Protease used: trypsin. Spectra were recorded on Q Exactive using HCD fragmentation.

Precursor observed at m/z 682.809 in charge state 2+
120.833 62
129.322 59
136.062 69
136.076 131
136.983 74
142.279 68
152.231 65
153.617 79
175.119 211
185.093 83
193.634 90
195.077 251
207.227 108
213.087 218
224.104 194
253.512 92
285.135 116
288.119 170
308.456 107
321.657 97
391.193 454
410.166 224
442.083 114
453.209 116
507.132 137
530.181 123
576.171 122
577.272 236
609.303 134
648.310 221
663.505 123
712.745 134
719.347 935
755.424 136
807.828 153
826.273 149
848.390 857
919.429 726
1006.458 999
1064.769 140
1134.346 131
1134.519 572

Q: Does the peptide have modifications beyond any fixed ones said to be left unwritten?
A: Nope.

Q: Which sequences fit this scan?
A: ETGASAEAAWSER - high

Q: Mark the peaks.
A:
mz,ion
175.119,y1
213.087,b2-H2O
288.119,b3
391.193,y3
577.272,y4
648.310,y5
719.347,y6
848.390,y7
919.429,y8
1006.458,y9
1134.519,y11

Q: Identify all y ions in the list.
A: y1, y3, y4, y5, y6, y7, y8, y9 and y11.